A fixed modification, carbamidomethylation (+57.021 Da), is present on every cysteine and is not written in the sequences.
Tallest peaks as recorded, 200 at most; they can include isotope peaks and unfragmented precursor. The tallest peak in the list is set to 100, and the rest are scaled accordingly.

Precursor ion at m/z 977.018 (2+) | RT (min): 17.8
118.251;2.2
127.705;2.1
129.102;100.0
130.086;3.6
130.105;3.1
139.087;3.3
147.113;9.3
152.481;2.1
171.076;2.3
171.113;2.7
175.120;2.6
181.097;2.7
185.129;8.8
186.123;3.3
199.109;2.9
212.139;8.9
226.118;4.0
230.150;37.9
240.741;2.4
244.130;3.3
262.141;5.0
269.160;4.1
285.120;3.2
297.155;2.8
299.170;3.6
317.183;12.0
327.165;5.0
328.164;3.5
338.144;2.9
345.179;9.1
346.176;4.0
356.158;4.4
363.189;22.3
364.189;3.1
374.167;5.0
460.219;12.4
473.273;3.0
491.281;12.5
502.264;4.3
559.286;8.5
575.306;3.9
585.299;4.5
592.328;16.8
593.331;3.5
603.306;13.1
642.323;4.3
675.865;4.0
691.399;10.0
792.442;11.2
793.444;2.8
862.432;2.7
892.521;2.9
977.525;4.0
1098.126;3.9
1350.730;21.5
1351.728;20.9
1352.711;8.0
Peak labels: 129.102 y1-H2O, 130.086 y1-NH3, 130.105 y1-H2O iso1, 147.113 y1, 171.113 internal PT-CO, 181.097 internal PT-H2O, 199.109 internal PT, 212.139 b2-H2O, 226.118 internal GAP, 230.150 b2, 244.130 y2-H2O, 262.141 y2, 299.170 b3-H2O, 317.183 b3, 327.165 internal GAPT, 328.164 internal PTF-H2O, 345.179 y3-H2O, 346.176 internal PTF, 363.189 y3, 460.219 internal PTFN, 473.273 y4-H2O, 491.281 y4, 559.286 internal PTFNV, 575.306 y5-NH3, 585.299 b7-H2O, 592.328 y5, 593.331 y5 iso1, 603.306 b7, 675.865 y12++, 691.399 y6, 792.442 y7, 793.444 y7 iso1, 862.432 y17++, 1350.730 y12, 1351.728 y12 iso1
Proposed peptide: TKSTGGAPTFNVTVTKTDK (confidence 0.99)
Modifications: none; Elemental formula: C84H141N23O30; Theoretical neutral mass: 1952.0215 Da; Explained intensity: 83%; From protein: Profilin-1 (PFN1, P07737); Species: Homo sapiens; Precursor neutral mass: 1952.021 Da; Order taken from the database: T1-K2, T4-A7, P8-V12

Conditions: The material is from Homo sapiens. Conditions of this sample: strain: HUVEC (primary human umbilical vein endothelial cells); material: endothelial cells; treatment: interleukin 1-beta; extract: cytoplasmic fraction; method: Q Exactive, data-dependent acquisition, label-free. For digestion, trypsin was used. Tandem mass spectra were obtained by HCD.